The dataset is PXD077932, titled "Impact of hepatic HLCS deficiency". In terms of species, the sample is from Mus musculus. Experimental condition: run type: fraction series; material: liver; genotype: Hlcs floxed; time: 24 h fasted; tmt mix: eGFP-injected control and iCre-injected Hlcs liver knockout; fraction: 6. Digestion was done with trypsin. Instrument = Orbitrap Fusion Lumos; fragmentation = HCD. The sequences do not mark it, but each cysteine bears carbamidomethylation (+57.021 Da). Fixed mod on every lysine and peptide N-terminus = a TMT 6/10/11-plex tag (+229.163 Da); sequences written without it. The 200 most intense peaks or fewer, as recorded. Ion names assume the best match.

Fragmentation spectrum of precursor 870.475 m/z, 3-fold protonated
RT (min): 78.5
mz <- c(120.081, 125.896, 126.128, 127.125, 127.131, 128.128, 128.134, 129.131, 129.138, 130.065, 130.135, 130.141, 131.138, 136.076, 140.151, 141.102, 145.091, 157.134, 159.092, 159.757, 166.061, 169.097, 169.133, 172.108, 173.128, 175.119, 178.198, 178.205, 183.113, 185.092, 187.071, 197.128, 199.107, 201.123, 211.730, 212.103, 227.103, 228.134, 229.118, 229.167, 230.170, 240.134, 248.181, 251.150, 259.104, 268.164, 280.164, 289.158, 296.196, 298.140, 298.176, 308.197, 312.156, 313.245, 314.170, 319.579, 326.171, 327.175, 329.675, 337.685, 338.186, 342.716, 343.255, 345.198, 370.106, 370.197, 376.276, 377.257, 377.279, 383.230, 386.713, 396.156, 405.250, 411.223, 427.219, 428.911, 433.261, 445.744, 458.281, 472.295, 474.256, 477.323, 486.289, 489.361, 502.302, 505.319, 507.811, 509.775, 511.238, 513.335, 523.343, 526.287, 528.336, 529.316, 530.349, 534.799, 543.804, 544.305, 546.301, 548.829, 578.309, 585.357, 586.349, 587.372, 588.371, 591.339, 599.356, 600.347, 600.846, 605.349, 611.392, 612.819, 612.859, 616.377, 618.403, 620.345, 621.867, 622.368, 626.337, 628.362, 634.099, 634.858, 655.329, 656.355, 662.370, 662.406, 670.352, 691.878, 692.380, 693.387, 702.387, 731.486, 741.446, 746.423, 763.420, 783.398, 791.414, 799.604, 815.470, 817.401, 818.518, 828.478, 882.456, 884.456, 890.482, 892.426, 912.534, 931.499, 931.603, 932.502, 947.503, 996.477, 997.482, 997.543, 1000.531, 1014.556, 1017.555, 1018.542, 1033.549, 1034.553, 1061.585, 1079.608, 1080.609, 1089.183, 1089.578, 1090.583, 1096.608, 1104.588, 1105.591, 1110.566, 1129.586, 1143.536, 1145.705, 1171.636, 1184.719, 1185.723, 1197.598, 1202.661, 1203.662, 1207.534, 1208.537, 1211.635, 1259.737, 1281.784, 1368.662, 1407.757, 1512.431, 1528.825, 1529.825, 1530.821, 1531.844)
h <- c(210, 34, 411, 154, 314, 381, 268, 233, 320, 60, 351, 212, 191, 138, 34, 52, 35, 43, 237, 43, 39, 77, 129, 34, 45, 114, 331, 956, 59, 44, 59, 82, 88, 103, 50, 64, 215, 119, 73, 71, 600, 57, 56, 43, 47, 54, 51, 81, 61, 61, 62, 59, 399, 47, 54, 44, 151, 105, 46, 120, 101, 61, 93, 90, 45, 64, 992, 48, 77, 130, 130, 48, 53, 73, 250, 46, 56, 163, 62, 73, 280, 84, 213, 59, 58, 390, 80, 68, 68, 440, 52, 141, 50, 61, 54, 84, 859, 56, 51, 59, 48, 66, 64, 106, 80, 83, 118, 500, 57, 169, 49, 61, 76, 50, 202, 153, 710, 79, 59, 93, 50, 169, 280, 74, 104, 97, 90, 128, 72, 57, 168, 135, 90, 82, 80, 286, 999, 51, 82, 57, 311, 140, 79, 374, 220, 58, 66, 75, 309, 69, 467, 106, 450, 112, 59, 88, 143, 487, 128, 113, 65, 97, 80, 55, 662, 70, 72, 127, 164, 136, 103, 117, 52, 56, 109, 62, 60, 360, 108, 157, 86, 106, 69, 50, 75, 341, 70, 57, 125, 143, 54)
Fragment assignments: y1 (376.276) | y2 (505.319) | y3 (620.345) | y5 (884.456) | y6 (997.543) | y7 (1096.608) | y8 (1211.635) | y10 (1407.757) | b1 (345.198) | b2 (458.281) | b3 (605.349) | b4 (662.370) | b5 (791.414) | b6 (890.482) | b7 (947.503) | b8 (1018.542) | b9 (1089.578) | b10 (1202.661) | b8-H2O (1000.531) | a5 (763.420) | a9 (1061.585) | internal VGA (228.134) | internal PVD (312.156) | internal VDV (314.170) | internal PVDV (411.223) | F immonium (120.081) | Y immonium (136.076) | whole tag (230.170) | tag reporter (126.128) | tag reporter (127.125) | tag reporter (127.131) | tag reporter (128.128) | tag reporter (128.134) | tag reporter (129.131) | tag reporter (129.138) | tag reporter (130.135) | tag reporter (130.141) | tag reporter (131.138) | y1 M+1 (377.279) | b9 M+1 (1090.583) | b10 M+1 (1203.662)
Best candidate: DLFGEVGAALPVDVLTYDEK - 99%
Cleavages seen: 17 of 19
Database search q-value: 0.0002
Protein match: Ribonuclease P protein subunit p14 (Rpp14, Q9CQH8)
Residues: 48-67
Probably mixed in: YFDQVDISNGLDWSLDHK, 3+, precursor 870.78. Ions: y2 (513.335) | y3 (628.362) | b3 (655.329) | y4 (741.446) | y5 (828.478) | b5 (882.456) | b6 (997.482) | y6 (1014.556) | b7 (1110.566) | y7 (1129.586) | b8 (1197.598) | b10 (1368.662)